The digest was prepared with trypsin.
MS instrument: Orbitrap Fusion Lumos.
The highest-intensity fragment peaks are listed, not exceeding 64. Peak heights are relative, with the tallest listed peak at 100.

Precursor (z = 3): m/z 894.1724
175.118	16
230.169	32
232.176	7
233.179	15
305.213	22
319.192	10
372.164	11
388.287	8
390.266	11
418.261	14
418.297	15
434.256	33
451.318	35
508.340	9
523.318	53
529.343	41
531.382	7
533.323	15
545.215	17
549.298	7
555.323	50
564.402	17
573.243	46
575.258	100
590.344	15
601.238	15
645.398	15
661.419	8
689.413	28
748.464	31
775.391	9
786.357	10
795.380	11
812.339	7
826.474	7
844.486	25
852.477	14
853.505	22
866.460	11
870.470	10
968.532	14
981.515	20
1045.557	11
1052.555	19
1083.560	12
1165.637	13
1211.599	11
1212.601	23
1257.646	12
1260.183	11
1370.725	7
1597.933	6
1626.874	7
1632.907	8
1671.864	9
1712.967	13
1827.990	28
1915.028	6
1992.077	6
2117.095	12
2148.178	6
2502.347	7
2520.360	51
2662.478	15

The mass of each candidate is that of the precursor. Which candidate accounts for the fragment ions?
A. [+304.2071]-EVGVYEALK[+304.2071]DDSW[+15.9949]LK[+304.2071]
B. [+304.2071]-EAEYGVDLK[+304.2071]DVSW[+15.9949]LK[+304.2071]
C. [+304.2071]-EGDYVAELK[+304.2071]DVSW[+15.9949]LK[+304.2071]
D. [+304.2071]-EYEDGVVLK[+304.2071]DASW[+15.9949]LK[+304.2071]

A ([+304.2071]-EVGVYEALK[+304.2071]DDSW[+15.9949]LK[+304.2071]).

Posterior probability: 90%
Peak annotations: 451.318 y1 | 564.402 y2 | 853.505 y4 | 968.532 y5 | 1083.560 y6 | 1992.077 y11 | 2148.178 y13 | 434.256 b1 | 533.323 b2 | 590.344 b3 | 689.413 b4 | 852.477 b5 | 981.515 b6 | 1052.555 b7 | 1165.637 b8 | 1597.933 b9 | 1712.967 b10 | 1827.990 b11 | 1915.028 b12 | 2117.095 b13 | 748.464 y3-18 | 661.419 a4 | 305.213 intact tag